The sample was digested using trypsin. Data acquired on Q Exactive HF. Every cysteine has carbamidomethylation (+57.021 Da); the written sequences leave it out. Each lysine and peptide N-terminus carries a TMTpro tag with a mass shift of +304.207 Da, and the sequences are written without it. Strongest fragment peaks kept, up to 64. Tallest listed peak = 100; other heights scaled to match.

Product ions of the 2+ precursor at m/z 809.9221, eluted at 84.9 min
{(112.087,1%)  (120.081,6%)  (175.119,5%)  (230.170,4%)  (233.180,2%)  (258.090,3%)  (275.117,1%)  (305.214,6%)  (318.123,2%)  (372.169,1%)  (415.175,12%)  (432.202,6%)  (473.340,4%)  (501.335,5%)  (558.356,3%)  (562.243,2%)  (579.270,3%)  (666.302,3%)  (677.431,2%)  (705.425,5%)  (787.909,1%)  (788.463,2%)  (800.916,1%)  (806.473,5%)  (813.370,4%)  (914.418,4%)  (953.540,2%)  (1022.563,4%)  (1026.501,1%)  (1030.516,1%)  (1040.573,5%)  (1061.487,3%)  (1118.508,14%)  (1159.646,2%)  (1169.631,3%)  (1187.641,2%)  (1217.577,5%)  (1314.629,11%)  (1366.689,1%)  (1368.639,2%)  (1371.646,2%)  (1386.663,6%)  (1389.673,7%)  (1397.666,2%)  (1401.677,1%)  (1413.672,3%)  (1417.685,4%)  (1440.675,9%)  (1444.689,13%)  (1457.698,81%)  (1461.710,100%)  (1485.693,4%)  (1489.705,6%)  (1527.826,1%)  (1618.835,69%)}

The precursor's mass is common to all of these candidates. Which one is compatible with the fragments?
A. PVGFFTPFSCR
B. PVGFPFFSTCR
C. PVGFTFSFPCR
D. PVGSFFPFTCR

Answer: C
Series b and y, matched ions: 10 for A, 8 for B, 16 for C and 6 for D.

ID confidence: 99%
Fragment annotation: 175.119 is y1 | 432.202 is y3 | 579.270 is y4 | 666.302 is y5 | 813.370 is y6 | 914.418 is y7 | 1061.487 is y8 | 1118.508 is y9 | 1217.577 is y10 | 501.335 is b2 | 558.356 is b3 | 705.425 is b4 | 806.473 is b5 | 953.540 is b6 | 1040.573 is b7 | 1187.641 is b8 | 318.123 is y2-NH3 | 415.175 is y3-NH3 | 562.243 is y4-NH3 | 788.463 is b5-H2O | 1022.563 is b7-H2O | 1169.631 is b8-H2O | 473.340 is a2 | 677.431 is a4 | 1159.646 is a8 | 800.916 is precursor-H2O++ | 1618.835 is precursor | 112.087 is imm(R-NH3) | 120.081 is imm(F) | 305.214 is whole tag